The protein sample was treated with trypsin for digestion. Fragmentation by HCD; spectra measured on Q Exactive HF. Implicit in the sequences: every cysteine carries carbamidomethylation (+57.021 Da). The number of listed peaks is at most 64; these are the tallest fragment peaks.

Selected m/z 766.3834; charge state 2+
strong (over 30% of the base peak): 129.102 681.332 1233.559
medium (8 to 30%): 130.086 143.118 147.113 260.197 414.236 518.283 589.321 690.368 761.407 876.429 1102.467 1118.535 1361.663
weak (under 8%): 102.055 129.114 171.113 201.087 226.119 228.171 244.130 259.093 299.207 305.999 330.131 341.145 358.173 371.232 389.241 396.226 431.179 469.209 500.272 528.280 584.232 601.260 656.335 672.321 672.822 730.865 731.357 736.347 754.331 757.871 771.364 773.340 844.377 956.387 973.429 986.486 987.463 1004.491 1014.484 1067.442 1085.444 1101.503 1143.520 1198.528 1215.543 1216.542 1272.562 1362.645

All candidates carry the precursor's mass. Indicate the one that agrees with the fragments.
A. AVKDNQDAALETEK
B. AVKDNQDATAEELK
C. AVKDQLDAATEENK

Option B, AVKDNQDATAEELK. Matched ions (b and y): 16 for A, 23 for B and 9 for C.

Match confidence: very high, 99%
Fragment matches:
129.102,y1-H2O
681.332,y12++
1233.559,y11
260.197,y2
1118.535,y10
147.113,y1
143.118,a2
876.429,y8
761.407,y7
130.086,y1-NH3
414.236,b4
690.368,y6
1361.663,y12
518.283,y4
589.321,y5
672.822,y12-NH3++
389.241,y3
371.232,y3-H2O
1272.562,b12
1004.491,y9
171.113,b2
987.463,y9-NH3
757.871,precursor-NH3++
672.321,y12-H2O++
330.131,internal AEE
1216.542,y11-NH3
730.865,y13++
1215.543,y11-H2O
1143.520,b11
244.130,internal KD
771.364,b7
656.335,b6
102.055,imm(E)
228.171,internal VK
500.272,y4-H2O
528.280,b5
396.226,b4-H2O
1014.484,b10
201.087,internal AE
431.179,internal TAEE
259.093,internal EE
299.207,b3
754.331,b7-NH3
358.173,internal KDN
1101.503,y10-NH3
986.486,y9-H2O